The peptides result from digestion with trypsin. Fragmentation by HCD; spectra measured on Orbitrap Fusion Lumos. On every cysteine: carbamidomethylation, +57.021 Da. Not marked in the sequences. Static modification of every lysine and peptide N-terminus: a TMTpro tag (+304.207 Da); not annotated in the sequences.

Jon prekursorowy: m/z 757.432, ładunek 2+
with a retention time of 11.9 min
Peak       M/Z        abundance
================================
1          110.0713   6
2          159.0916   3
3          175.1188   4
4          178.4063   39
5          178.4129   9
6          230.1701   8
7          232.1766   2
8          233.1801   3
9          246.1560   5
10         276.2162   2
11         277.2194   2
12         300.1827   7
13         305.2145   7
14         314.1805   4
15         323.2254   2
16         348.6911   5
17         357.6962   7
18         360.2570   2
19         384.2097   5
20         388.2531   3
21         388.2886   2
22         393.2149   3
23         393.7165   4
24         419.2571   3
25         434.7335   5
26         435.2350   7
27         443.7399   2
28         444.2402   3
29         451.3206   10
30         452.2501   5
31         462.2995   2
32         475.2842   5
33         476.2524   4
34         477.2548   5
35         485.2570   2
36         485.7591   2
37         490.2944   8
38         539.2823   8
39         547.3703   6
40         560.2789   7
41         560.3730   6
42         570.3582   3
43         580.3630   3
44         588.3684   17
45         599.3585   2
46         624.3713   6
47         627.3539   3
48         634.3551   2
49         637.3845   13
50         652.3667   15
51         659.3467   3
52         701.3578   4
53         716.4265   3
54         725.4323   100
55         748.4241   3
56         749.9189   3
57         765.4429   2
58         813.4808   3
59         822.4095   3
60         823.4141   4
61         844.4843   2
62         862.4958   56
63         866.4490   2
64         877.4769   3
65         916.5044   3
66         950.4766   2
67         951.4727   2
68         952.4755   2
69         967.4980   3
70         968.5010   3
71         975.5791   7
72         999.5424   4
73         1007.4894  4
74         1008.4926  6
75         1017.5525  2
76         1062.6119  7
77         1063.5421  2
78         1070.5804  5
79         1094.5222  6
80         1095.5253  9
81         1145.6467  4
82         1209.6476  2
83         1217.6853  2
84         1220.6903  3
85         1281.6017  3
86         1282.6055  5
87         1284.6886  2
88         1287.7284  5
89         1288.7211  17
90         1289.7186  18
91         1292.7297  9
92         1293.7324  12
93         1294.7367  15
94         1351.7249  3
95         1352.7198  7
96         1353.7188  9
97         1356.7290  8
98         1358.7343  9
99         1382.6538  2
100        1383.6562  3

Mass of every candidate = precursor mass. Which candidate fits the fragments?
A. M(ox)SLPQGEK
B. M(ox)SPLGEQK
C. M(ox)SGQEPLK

It is A, M(ox)SLPQGEK. Compare the matched b and y ions: 12 for A, 7 for B and 6 for C.

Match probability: 0.99
Interpreted peaks: 305.2145 whole tag; 451.3206 y1; 452.2501 b1; 475.2842 b2-CH4SO; 539.2823 b2; 580.3630 y2; 588.3684 b3-CH4SO; 624.3713 a3; 634.3551 b3-H2O; 637.3845 y3; 652.3667 b3; 725.4323 parent-CH4SO^2; 748.4241 parent-H2O^2; 765.4429 y4; 813.4808 b5-CH4SO; 844.4843 y5-H2O; 862.4958 y5; 877.4769 b5; 975.5791 y6; 999.5424 b7-CH4SO; 1062.6119 y7; 1063.5421 b7